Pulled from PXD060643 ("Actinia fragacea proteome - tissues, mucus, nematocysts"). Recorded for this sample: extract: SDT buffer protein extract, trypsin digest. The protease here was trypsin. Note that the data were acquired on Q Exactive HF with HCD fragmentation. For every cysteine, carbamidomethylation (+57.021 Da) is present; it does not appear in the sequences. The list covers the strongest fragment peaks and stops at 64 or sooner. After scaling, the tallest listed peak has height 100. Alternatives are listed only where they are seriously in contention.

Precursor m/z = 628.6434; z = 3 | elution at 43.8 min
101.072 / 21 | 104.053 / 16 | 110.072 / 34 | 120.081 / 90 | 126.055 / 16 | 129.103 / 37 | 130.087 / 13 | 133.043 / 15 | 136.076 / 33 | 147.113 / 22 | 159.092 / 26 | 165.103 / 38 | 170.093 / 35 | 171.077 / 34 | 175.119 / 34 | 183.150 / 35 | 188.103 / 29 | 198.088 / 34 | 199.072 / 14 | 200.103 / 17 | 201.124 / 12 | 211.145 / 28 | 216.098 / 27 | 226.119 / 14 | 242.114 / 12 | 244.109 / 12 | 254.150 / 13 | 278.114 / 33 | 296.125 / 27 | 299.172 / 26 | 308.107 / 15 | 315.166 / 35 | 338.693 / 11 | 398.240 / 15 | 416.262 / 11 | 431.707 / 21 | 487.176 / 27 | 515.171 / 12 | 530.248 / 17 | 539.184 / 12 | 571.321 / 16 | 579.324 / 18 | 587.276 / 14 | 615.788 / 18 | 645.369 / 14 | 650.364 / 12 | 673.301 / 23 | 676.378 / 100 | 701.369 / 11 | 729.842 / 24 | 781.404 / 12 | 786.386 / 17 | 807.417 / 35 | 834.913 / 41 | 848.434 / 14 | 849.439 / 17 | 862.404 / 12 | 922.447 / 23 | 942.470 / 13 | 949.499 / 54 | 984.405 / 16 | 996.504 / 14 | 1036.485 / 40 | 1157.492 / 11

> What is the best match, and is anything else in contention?
  QSPLIDGHNDMPYQIR | 0.99

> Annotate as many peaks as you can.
{"101.072": "a1", "104.053": "Imm-M", "110.072": "Imm-H", "136.076": "Imm-Y", "175.119": "y1", "183.150": "int(PL-CO)", "188.103": "a2", "198.088": "b2-H2O", "199.072": "b2-NH3", "211.145": "int(PL)", "216.098": "b2", "296.125": "b3-NH3", "338.693": "y5 2+", "416.262": "y3", "530.248": "b10-H2O 2+", "579.324": "y4", "587.276": "y9 2+", "615.788": "y10 2+", "673.301": "y11 2+", "676.378": "y5", "729.842": "y12 2+", "786.386": "y13 2+", "807.417": "y6", "834.913": "y14 2+", "848.434": "b8", "922.447": "y7", "1036.485": "y8"}

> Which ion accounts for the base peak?
mz=676.378; ion=y5; description=the last 5 residues (PYQIR), charge 1+

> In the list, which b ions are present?
b2 and b8.

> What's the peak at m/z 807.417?
The annotation at m/z 807.417 is y6, which stands for the last 6 residues (MPYQIR), charge 1+.

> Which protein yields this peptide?
Dipeptidase (LOC116300606, A0A6P8IF70, Actinia tenebrosa), residues 39 to 54.